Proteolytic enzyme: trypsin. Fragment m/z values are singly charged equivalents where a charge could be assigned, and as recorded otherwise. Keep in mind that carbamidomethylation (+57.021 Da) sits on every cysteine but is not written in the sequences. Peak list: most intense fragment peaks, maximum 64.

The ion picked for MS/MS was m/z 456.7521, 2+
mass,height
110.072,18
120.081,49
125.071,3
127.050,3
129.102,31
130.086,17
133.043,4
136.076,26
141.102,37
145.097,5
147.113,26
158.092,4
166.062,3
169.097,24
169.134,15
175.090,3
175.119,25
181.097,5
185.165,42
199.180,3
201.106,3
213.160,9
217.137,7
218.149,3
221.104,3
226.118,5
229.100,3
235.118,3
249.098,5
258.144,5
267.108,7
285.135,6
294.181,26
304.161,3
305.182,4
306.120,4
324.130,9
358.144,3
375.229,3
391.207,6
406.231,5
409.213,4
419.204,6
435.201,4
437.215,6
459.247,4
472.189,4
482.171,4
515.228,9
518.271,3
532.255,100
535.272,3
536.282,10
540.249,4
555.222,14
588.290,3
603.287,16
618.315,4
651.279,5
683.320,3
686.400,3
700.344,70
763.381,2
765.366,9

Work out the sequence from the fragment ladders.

A precursor at m/z 456.7521 with charge 2+ means a neutral mass of 911.490 Da.

y ions, from the C-terminus, starting at water plus a proton (19.018):
y1 175.119: +156.101 = R
y2 304.161: +129.042 = E
y3 435.201: +131.040 = M
y4 532.255: +97.054 = P
y5 603.287: +71.032 = A
y6 700.344: +97.057 = P
Between the last y ion and the whole peptide (MH+): 212.15 = perhaps L/I + V (order unknown)

These singly charged ions give only part of the sequence: <212.15>PAPMER.

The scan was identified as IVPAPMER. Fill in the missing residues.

212.15 Da is IV, whose residues add up to 212.152.
Peptide mass: 911.490 Da (calculated).

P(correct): 99%
Fragment assignments:
532.255  y4
700.344  y6
185.165  a2
175.119  y1
603.287  y5
515.228  y4-NH3
213.160  b2
391.207  y7-H2O(2+)
435.201  y3
158.092  y1-NH3
683.320  y6-NH3
304.161  y2
358.144  int PME